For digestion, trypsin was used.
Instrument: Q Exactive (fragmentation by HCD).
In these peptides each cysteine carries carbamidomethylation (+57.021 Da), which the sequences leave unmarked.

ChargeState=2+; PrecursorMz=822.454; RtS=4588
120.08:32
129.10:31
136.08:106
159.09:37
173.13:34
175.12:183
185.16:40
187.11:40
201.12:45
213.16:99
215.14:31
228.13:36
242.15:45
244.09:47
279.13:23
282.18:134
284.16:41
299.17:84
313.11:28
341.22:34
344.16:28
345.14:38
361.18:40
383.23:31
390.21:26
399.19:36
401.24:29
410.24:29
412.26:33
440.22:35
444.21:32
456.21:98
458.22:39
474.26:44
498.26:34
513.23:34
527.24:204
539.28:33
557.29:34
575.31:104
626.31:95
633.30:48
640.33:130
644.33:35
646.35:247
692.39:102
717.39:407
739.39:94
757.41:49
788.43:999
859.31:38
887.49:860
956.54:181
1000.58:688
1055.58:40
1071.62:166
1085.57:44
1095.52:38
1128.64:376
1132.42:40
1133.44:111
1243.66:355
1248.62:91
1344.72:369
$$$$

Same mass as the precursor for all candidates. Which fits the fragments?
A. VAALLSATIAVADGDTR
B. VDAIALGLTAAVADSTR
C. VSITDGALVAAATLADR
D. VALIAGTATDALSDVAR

C
Matched b and y ions per candidate: 2 for A, 1 for B, 17 for C and 1 for D.

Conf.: 99%
Explained peaks: y_1 (175.12) | y_3 (361.18) | y_4 (474.26) | y_5 (575.31) | y_6 (646.35) | y_7 (717.39) | y_8 (788.43) | y_9 (887.49) | y_10 (1000.58) | y_11 (1071.62) | y_12 (1128.64) | y_13 (1243.66) | y_14 (1344.72) | b_2 (187.11) | b_4 (401.24) | b_7 (644.33) | b_8 (757.41) | y_3-NH3 (344.16) | b_3-H2O (282.18) | b_4-H2O (383.23) | b_5-H2O (498.26) | b_7-H2O (626.31) | b_8-H2O (739.39) | internal SI-CO (173.13) | internal LV-CO (185.16) | internal SI (201.12) | internal LV (213.16) | internal IT (215.14) | internal GAL (242.15) | internal DGA (244.09) | internal GALV (341.22) | internal TDGA (345.14)